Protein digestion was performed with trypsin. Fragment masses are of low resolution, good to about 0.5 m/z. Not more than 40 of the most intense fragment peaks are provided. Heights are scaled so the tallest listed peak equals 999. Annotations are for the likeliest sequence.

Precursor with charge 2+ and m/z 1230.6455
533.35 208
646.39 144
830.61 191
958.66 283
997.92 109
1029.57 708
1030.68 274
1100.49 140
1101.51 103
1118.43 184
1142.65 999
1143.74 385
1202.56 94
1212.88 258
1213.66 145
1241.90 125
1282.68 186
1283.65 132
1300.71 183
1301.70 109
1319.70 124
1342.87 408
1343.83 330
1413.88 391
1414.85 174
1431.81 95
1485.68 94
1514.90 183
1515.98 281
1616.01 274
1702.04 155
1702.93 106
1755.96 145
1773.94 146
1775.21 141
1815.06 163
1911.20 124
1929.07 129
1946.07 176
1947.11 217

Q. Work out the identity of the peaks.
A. y5 = 533.35, y6 = 646.39, y8 = 830.61, y9 = 958.66, y10 = 1029.57, y11 = 1142.65, y12 = 1241.90, y13 = 1342.87, y14 = 1413.88, y15 = 1514.90, y16 = 1616.01, y18 = 1773.94, y20 = 1946.07, b12 = 1118.43, b15 = 1431.81, b18 = 1702.04, b19 = 1815.06, y18-H2O = 1755.96, y20-NH3 = 1929.07, b12-H2O = 1100.49, b13-NH3 = 1202.56, b14-H2O = 1300.71, b16-NH3 = 1485.68, y10 isotope = 1030.68, y11 isotope = 1143.74, y13 isotope = 1343.83, y14 isotope = 1414.85, b18 isotope = 1702.93, y20 isotope = 1947.11

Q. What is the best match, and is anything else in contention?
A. TNDIAGDGTTTATVLAQALITEGVK
Conf.: 99%
Other contenders: none

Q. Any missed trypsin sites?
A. Zero missed sites.

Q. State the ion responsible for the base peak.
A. The peak at m/z 1142.65 is y11: the last 11 residues (LAQALITEGVK), charge 1+.